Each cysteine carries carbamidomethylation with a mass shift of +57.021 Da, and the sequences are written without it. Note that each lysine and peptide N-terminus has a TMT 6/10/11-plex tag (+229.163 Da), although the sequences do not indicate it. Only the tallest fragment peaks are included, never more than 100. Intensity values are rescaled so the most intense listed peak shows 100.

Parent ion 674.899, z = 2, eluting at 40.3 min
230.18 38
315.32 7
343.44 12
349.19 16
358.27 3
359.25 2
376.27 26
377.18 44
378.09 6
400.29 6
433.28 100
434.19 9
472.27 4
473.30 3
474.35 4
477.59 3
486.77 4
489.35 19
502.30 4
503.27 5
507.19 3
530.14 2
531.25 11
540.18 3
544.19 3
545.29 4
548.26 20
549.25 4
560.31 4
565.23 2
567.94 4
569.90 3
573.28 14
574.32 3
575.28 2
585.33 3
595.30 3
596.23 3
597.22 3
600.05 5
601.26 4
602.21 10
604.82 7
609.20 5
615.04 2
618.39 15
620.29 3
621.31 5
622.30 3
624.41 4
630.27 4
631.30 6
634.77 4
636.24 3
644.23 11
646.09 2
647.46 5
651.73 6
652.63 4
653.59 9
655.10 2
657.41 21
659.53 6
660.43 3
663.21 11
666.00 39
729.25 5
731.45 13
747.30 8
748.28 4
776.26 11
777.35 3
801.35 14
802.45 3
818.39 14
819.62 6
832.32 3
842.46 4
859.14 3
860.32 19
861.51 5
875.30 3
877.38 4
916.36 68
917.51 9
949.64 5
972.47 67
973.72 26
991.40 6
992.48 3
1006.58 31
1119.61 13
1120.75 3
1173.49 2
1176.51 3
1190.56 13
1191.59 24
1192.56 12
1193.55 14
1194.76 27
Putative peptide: IGMAEEIK (confident, 99%)
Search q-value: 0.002; Source protein: Acetyl-CoA carboxylase 2 (ACACB, O00763); Taxon: Homo sapiens; Observed mass: 1347.783 Da; Residues the ladder does not order: none
What each peak is: 666.00: precursor-H2O^2 | 1006.58: y7 | 376.27: y1 | 860.32: b6 | 489.35: y2 | 618.39: y3 | 818.39: y5 | 731.45: b5 | 343.44: b1 | 531.25: b3 | 602.21: b4 | 315.32: a1 | 400.29: b2 | 949.64: y6 | 503.27: a3 | 861.51: b6 iso1 | 842.46: b6-H2O | 358.27: y1-H2O

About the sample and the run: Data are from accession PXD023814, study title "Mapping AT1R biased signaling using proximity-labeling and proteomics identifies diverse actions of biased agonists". Organism of origin: Homo sapiens. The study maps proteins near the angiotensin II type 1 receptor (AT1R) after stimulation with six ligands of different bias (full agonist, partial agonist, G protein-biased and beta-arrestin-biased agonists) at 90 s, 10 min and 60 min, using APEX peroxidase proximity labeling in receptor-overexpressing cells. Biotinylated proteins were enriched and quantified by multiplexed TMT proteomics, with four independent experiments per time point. Sample conditions: material: cells (streptavidin-enriched proximity-labeled proteins); genotype: doxycycline-inducible AT1R-APEX overexpression; extract: biotin-streptavidin enrichment; method: TMT multiplexed labeling, Orbitrap. enzyme=trypsin. The experiment used CID for fragmentation. Expect fragment mass errors of up to 0.5 m/z.